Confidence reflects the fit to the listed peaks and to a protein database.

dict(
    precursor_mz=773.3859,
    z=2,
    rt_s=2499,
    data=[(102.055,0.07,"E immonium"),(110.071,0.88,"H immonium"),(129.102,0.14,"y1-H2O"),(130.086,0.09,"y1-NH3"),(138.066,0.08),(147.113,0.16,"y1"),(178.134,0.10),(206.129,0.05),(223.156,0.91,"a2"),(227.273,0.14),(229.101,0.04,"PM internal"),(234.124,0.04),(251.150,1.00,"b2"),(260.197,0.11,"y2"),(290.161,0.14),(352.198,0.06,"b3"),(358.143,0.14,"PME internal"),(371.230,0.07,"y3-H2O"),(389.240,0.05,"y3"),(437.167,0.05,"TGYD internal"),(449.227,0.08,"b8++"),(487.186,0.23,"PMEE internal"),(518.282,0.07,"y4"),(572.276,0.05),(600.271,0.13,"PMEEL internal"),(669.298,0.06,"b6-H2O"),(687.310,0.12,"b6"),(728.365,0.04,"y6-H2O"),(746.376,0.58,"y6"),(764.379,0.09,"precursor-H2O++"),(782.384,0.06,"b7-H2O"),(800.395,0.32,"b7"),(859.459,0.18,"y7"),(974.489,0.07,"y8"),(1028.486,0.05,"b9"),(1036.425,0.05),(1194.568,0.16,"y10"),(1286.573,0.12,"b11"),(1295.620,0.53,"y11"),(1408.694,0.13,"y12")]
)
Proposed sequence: HLTGYDLPMEELK (0.99)
PTMs: none; Monoisotopic mass: 1544.7545 Da; Mass error: +1.8 ppm; Measured neutral mass: 1544.757 Da; Order not shown by the fragments: G4-Y5

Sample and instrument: Digested with trypsin. Fragmentation was carried out by HCD.